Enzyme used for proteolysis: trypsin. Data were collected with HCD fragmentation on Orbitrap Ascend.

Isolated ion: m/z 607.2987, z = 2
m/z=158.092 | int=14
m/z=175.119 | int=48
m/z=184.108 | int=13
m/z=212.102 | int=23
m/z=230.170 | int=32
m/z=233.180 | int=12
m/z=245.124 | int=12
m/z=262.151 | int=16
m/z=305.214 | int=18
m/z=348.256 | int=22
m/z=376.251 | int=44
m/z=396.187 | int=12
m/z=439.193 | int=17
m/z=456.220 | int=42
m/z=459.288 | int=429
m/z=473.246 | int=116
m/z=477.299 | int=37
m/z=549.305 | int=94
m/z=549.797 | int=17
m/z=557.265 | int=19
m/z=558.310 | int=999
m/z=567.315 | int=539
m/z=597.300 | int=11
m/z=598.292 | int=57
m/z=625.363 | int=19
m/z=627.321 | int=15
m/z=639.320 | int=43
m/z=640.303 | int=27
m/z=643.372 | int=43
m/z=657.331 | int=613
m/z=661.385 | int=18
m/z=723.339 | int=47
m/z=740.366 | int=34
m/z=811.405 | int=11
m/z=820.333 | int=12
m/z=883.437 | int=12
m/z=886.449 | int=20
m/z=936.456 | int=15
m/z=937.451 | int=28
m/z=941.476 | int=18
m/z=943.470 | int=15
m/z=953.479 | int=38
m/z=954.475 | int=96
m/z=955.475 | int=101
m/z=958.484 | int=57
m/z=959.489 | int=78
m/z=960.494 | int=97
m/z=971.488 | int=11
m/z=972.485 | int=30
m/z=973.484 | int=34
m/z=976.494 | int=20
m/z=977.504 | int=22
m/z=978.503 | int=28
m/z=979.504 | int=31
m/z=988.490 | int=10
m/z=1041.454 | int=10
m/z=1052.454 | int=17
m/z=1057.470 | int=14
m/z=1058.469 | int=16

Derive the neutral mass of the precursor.
Evaluating 2 × (m/z − 1.00728) gives 1212.583 Da.

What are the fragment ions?
  158.092 y1-NH3
  175.119 y1
  184.108 PN-CO internal
  212.102 PN internal
  245.124 y2-NH3
  262.151 y2
  305.214 tag ion
  348.256 a1
  376.251 b1
  396.187 PSPN internal
  456.220 y4-NH3
  459.288 b2-H3PO4
  473.246 y4
  557.265 b2
  558.310 prec-H3PO4++
  598.292 prec-H2O++
  639.320 y6-H2O
  640.303 y6-NH3
  643.372 b4-H3PO4
  657.331 y6
  723.339 b4-H2O
  740.366 y7-H3PO4
  820.333 y7-H2O

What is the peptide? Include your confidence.
(tmtpro)-AT(ph)PSPNSR, 99%